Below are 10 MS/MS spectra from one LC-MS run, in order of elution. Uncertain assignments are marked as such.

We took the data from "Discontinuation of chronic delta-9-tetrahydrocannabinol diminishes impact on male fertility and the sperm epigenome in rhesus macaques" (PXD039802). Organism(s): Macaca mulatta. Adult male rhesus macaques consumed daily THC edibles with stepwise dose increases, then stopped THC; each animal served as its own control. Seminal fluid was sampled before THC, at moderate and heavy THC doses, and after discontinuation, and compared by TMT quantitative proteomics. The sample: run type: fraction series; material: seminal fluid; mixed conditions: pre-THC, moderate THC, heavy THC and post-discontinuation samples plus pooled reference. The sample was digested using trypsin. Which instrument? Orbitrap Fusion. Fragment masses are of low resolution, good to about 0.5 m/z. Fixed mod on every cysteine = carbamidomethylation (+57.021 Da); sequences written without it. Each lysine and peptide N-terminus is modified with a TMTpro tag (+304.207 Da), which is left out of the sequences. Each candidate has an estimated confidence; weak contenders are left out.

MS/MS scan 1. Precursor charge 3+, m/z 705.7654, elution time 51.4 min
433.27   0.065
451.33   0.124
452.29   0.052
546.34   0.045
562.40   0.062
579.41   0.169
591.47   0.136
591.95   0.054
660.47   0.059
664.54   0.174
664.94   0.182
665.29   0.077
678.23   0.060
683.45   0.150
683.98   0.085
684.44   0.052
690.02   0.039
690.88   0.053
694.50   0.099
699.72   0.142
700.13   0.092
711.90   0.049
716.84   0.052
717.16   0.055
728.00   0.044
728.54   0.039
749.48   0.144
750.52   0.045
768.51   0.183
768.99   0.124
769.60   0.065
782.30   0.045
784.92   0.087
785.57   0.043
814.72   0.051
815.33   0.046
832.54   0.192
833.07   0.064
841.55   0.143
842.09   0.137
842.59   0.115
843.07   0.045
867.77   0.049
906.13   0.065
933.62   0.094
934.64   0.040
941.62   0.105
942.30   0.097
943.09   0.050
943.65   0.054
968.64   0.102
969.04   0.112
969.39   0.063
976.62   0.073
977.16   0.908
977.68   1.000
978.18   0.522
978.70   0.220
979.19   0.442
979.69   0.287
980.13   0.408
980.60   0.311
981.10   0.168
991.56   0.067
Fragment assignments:
| m/z | ion |
|---|---|
| 451.33 | y1 +K |
| 579.41 | y2 +Q |
| 749.48 | y4 +GI |
| 591.47 | y5^2 +K |
| 728.00 | y8^2 +SGE |
| 784.92 | y9^2 +N |
| 841.55 | y10^2 +L |
| 546.34 | b2 +QL |
| 660.47 | b3 +N |
| 933.62 | b6 +SGE |
| 683.45 | b7^2 +K |
| 711.90 | b8^2 +G |
| 768.51 | b9^2 +I |
| 562.40 | y2-NH3 |
| 832.54 | b10^2 or y10-H2O^2 |
| 699.72 | p-H2O^3 |
| 452.29 | y1 13C |
| 750.52 | y4 13C |
| 934.64 | b6 13C |
Likeliest peptide: QLNSGEKGIQK picked at isotope +1 - 0.99
Modifications: only the fixed ones | Monoisotopic mass: 2113.2677 Da | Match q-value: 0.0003

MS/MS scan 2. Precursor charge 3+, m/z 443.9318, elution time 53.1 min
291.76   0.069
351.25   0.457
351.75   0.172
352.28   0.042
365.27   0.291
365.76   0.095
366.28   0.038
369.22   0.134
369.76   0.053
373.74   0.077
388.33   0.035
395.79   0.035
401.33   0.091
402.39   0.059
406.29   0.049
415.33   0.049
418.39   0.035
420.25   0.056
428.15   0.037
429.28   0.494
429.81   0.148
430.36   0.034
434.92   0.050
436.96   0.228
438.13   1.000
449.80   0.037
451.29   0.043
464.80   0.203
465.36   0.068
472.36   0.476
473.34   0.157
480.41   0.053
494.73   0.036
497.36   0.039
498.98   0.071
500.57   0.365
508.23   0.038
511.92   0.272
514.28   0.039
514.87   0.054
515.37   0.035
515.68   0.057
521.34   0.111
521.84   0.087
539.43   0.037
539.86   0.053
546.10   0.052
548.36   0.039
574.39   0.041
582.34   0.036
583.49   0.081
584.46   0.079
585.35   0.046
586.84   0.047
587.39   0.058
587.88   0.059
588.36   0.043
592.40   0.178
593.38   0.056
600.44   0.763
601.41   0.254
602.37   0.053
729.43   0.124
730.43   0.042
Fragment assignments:
| m/z | ion |
|---|---|
| 401.33 | y3 +LLR |
| 472.36 | y4 +A |
| 600.44 | y5 +Q |
| 369.22 | y6^2 +H |
| 406.29 | b1 +T |
| 592.40 | b2 +W |
| 729.43 | b3 +H |
| 365.27 | b3^2 |
| 429.28 | b4^2 +Q |
| 464.80 | b5^2 +A |
| 521.34 | b6^2 +L |
| 574.39 | b2-H2O |
| 473.34 | y4 13C |
| 593.38 | b2 13C |
| 601.41 | y5 13C |
| 730.43 | b3 13C |
Likeliest peptide: TWHQALLR picked at isotope +1 - 0.99
Modifications: only the fixed ones | Monoisotopic mass: 1327.7685 Da | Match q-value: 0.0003

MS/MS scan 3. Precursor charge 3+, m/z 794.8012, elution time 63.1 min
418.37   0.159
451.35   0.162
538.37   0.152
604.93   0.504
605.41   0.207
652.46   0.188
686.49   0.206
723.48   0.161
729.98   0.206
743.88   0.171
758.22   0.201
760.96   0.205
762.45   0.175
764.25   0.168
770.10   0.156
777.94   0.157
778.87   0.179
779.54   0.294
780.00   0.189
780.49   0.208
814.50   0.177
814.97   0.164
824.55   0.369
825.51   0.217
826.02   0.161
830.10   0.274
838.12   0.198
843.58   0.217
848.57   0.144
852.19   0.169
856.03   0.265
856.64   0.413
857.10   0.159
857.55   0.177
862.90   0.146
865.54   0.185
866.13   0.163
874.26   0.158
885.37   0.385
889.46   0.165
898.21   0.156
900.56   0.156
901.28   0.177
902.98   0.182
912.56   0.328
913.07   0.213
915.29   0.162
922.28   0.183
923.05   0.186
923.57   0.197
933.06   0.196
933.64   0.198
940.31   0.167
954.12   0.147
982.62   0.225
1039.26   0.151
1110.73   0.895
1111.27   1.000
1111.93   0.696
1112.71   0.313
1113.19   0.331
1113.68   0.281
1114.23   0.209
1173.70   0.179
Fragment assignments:
| m/z | ion |
|---|---|
| 451.35 | y1 +K |
| 538.37 | y2 +S |
| 652.46 | y3 +N |
| 723.48 | y4 +A |
| 824.55 | y5 +T |
| 923.57 | y6 +V |
| 1173.70 | y8 +YS |
| 889.46 | y11^2 +GKD |
| 933.06 | y12^2 +S |
| 982.62 | y13^2 +V |
| 418.37 | b1 +I |
| 604.93 | b6^2 |
| 686.49 | b7^2 +Y |
| 729.98 | b8^2 +S |
| 779.54 | b9^2 +V |
| 830.10 | b10^2 +T |
| 865.54 | b11^2 +A |
| 856.64 | b11-H2O^2 |
| 825.51 | y5 13C |
Likeliest peptide: IVSGKDYSVTANSK picked at isotope +1 - 0.99
Modifications: only the fixed ones | Monoisotopic mass: 2380.3784 Da | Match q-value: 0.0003

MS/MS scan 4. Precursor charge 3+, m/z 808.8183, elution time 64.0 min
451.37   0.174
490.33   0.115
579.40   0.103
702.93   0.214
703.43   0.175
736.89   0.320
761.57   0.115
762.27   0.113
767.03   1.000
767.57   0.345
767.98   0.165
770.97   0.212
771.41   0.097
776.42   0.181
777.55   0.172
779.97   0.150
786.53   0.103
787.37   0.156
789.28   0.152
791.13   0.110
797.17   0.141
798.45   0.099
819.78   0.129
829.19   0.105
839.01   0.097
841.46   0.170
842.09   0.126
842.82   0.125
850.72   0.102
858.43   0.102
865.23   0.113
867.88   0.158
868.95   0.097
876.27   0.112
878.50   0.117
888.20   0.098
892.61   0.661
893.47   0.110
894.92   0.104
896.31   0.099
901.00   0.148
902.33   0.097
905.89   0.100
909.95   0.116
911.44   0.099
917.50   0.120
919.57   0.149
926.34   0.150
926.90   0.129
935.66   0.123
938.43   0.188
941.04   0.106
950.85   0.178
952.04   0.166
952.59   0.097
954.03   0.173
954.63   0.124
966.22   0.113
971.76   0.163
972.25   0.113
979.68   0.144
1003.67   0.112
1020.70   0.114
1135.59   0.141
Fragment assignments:
| m/z | ion |
|---|---|
| 451.37 | y1 +K |
| 579.40 | y2 +Q |
| 892.61 | y5 +PSE |
| 1020.70 | y6 +Q |
| 779.97 | y11^2 |
| 979.68 | b3 +KEL |
| 702.93 | b7^2 |
| 767.03 | b8^2 +Q |
| 893.47 | y5 13C |
Likeliest peptide: KELPSLQQPSEQK - 0.98
Modifications: only the fixed ones | Monoisotopic mass: 2423.4206 Da | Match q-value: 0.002 | Cleavage: one end was not made by the enzyme

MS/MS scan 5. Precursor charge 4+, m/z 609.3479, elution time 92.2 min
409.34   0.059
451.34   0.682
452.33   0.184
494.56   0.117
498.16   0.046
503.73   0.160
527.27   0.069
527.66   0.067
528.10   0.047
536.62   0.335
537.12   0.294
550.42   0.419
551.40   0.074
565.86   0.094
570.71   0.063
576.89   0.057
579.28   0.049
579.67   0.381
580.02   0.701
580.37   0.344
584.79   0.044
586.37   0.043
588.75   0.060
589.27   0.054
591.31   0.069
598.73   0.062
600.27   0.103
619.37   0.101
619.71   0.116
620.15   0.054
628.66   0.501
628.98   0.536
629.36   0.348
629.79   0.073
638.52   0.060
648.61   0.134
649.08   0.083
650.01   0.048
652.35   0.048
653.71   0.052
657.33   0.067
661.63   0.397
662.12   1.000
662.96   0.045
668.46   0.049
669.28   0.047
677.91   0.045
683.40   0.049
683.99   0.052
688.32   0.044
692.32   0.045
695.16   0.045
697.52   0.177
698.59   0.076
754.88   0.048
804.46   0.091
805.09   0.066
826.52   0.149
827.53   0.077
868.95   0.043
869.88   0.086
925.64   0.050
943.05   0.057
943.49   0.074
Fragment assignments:
| m/z | ion |
|---|---|
| 451.34 | y1 +K |
| 550.42 | y2 +V |
| 697.52 | y3 +F |
| 826.52 | y4 +E |
| 925.64 | y5 +V |
| 503.73 | b10^3 |
| 804.46 | b11^2 +V |
| 580.02 | b12^3 +E |
| 628.98 | b13^3 +F |
| 662.12 | y8^2 or b9^2 |
| 452.33 | y1 13C |
| 551.40 | y2 13C |
| 698.59 | y3 13C |
| 827.53 | y4 13C |
Likeliest peptide: RLDGIDHNPWVEFVK picked at isotope +1 - 0.98
Modifications: only the fixed ones | Monoisotopic mass: 2432.3462 Da | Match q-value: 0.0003

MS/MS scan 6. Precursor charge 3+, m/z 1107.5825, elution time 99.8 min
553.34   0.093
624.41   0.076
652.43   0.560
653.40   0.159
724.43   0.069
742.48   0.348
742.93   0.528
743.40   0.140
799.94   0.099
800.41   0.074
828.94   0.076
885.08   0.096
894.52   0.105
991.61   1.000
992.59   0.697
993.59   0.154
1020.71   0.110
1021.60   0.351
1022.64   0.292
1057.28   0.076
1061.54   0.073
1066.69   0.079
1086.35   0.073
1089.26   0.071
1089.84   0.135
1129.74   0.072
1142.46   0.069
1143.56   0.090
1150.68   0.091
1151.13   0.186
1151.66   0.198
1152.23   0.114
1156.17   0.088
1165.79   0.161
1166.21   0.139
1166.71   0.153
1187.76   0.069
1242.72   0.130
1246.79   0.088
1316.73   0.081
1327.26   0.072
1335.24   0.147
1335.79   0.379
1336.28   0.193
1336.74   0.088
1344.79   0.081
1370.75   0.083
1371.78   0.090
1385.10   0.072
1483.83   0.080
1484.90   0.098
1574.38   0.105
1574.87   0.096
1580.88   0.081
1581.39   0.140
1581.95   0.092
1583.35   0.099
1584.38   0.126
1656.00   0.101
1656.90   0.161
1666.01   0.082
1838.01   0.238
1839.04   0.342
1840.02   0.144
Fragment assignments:
| m/z | ion |
|---|---|
| 724.43 | y6 |
| 894.52 | y8 +GL |
| 991.61 | y9 +P |
| 1242.72 | y11 +NH |
| 1370.75 | y12 +Q |
| 1483.83 | y13 +I |
| 742.48 | y13^2 |
| 799.94 | y14^2 +N[Deamidated] |
| 1656.00 | y15 +G |
| 885.08 | y16^2 +L |
| 1150.68 | y21^2 |
| 1335.24 | y25^2 |
| 553.34 | b2 +TF |
| 652.43 | b3 +V |
| 1021.60 | b7 |
| 1666.01 | b13 |
| 1838.01 | b15 +GN[Deamidated] |
| 1165.79 | b19^2 |
| 1580.88 | y14-H2O |
| 624.41 | a3 |
| 653.40 | b3 13C |
| 992.59 | y9 13C |
Likeliest peptide: TFVPGSQPGEFTLGN[Deamidated]IQNHPGLTSYVVR - 0.85 / something else - 0.15
Modifications: deamidation on N15 | Monoisotopic mass: 3319.7162 Da | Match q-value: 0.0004

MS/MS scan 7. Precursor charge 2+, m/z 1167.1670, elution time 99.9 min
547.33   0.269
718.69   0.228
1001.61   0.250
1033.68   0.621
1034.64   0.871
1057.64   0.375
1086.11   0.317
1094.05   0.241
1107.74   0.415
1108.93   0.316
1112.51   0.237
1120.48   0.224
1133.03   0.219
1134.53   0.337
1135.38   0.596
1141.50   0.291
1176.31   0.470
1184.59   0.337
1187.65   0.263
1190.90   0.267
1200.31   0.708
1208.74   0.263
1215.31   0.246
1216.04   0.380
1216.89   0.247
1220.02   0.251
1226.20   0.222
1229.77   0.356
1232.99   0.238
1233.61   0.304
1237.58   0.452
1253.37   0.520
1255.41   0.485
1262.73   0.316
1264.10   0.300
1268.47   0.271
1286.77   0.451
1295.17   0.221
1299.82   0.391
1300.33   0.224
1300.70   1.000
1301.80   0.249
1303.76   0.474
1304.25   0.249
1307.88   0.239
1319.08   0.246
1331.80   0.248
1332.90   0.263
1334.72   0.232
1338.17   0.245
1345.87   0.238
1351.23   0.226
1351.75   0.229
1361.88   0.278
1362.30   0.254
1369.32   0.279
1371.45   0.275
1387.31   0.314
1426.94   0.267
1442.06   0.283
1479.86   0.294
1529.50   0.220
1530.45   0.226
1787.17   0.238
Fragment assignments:
| m/z | ion |
|---|---|
| 1033.68 | y7 |
| 1332.90 | y10 +ALD |
| 547.33 | b2 +EI |
| 1184.59 | b8 |
| 1299.82 | b9 +D |
Likeliest peptide: EIPAWVALDPAAQNTK picked at isotope +1 - 0.35 / something else - 0.65

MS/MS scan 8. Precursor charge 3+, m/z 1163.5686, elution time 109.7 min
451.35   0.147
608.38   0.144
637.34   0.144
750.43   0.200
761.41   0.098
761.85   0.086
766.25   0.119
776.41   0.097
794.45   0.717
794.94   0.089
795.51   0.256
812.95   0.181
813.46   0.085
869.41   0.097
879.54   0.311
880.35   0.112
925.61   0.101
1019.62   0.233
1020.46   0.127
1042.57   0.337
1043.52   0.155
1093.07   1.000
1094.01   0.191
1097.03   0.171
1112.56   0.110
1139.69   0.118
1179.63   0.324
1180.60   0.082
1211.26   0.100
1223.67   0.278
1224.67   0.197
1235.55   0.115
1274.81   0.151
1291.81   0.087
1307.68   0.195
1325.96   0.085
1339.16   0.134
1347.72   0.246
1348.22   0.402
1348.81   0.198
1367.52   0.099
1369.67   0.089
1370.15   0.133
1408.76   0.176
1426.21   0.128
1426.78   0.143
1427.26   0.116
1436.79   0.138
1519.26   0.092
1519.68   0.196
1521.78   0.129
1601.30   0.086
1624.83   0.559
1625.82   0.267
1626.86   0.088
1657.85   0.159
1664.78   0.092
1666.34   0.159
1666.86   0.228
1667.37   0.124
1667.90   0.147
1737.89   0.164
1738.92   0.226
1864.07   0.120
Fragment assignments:
| m/z | ion |
|---|---|
| 451.35 | y3 +YIR |
| 637.34 | y5 +GE |
| 750.43 | y6 +L |
| 879.54 | y7 +E |
| 1042.57 | y8 +Y |
| 1179.63 | y9 +H |
| 1307.68 | y10 +Q |
| 1436.79 | y11 +E |
| 1624.83 | y13 +GM |
| 812.95 | y13^2 |
| 1737.89 | y14 +L |
| 869.41 | y14^2 |
| 1235.55 | y21^2 |
| 1348.22 | y23^2 +PQ |
| 608.38 | b3 +ESS |
| 794.45 | b4 +W |
| 1019.62 | b6 +PQ |
| 1223.67 | b8 +GF |
| 1408.76 | b10 +GQ |
| 1521.78 | b11 +L |
| 1370.15 | b21^2 |
| 1426.78 | b22^2 +L |
| 1601.30 | b25^2 +GEY |
| 1657.85 | b26^2 +I |
| 1339.16 | y23-H2O^2 |
| 776.41 | b4-H2O |
| 880.35 | y7 13C |
| 1020.46 | b6 13C |
| 1043.52 | y8 13C |
| 1180.60 | y9 13C |
| 1224.67 | b8 13C |
| 1625.82 | y13 13C |
Likeliest peptide: ESSWPQGFGQLTQ[Deamidated]LGMEQHYELGEYIR - 0.75 / ESSWPQGFGQLTQLGMEQHYELGEYIR picked at isotope +1 - 0.20
Either deamidation, or the instrument picked a heavier isotope.

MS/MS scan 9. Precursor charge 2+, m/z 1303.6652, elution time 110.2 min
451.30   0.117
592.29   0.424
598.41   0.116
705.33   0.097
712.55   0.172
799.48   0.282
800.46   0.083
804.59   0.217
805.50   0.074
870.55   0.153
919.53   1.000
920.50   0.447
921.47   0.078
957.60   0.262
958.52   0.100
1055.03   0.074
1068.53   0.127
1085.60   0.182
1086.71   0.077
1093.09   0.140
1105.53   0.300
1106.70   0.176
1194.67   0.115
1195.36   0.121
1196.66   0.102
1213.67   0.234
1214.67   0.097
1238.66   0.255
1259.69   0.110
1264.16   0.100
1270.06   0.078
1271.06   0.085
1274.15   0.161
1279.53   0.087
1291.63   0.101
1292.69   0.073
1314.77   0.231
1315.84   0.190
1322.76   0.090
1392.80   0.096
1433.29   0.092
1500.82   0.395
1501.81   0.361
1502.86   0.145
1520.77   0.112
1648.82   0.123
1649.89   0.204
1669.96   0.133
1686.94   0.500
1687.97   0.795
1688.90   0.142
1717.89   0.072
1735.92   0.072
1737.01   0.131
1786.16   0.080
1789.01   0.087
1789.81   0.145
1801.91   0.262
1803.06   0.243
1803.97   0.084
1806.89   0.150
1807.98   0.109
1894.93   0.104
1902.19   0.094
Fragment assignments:
| m/z | ion |
|---|---|
| 451.30 | y1 +K |
| 598.41 | y2 +F |
| 712.55 | y3 +N |
| 799.48 | y4 +S |
| 870.55 | y5 +A |
| 957.60 | y6 +S |
| 1085.60 | y7 +Q |
| 1213.67 | y8 +Q |
| 1314.77 | y9 +T |
| 1500.82 | y10 +W |
| 1686.94 | y11 +W |
| 1801.91 | y12 +D |
| 592.29 | b3 +DGD |
| 705.33 | b4 +L |
| 804.59 | b5 +V |
| 919.53 | b6 +D |
| 1105.53 | b7 +W |
| 1291.63 | b8 +W |
| 1392.80 | b9 +T |
| 1520.77 | b10 +Q |
| 1648.82 | b11 +Q |
| 1735.92 | b12 +S |
| 1806.89 | b13 +A |
| 1068.53 | y7-NH3 |
| 1196.66 | y8-NH3 |
| 1669.96 | y11-NH3 |
| 1717.89 | b12-H2O |
| 1789.81 | b13-NH3 |
| 800.46 | y4 13C |
| 805.50 | b5 13C |
| 920.50 | b6 13C |
| 958.52 | y6 13C |
| 1086.71 | y7 13C |
| 1106.70 | b7 13C |
| 1214.67 | y8 13C |
| 1292.69 | b8 13C |
| 1315.84 | y9 13C |
| 1501.81 | y10 13C |
| 1803.06 | y12 13C |
| 1807.98 | b13 13C |
Likeliest peptide: DGDLVDWWTQQSASNFK picked at isotope +1 - 0.99
Modifications: only the fixed ones | Monoisotopic mass: 2604.3106 Da | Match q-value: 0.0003

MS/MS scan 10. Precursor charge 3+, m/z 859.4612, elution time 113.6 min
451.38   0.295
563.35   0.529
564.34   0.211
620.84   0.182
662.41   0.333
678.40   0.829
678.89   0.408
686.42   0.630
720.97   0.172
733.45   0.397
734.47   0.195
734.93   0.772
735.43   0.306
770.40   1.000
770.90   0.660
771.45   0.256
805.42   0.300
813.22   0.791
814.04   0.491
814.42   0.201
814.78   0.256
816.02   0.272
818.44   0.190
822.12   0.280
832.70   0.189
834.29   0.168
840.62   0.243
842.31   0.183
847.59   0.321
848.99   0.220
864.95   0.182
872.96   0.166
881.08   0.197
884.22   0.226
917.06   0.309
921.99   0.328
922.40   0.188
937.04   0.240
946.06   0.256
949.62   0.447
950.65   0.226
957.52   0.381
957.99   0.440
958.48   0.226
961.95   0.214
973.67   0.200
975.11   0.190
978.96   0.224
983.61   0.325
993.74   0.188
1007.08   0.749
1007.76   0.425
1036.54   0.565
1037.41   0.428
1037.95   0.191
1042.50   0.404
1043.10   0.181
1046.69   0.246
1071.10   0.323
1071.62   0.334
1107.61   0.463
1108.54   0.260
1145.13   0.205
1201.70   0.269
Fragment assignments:
| m/z | ion |
|---|---|
| 563.35 | y4 |
| 662.41 | y5 +V |
| 733.45 | y6 +A |
| 949.62 | y8 +SE |
| 1036.54 | y9 +S |
| 1107.61 | y10 +A |
| 832.70 | y15^2 |
| 686.42 | b3 +MHI |
| 620.84 | b8^2 |
| 678.40 | b9^2 +D |
| 734.93 | b10^2 +L |
| 770.40 | b11^2 +A |
| 921.99 | b14^2 +SSE |
| 957.52 | b15^2 +A |
| 1007.08 | b16^2 +V |
| 564.34 | y4 13C |
| 734.47 | y6 13C |
| 950.65 | y8 13C |
| 1037.41 | y9 13C |
| 1108.54 | y10 13C |
Likeliest peptide: MHIPESLQDLASSEAVQFLR picked at isotope +1 - 0.98
Modifications: only the fixed ones | Monoisotopic mass: 2574.3437 Da | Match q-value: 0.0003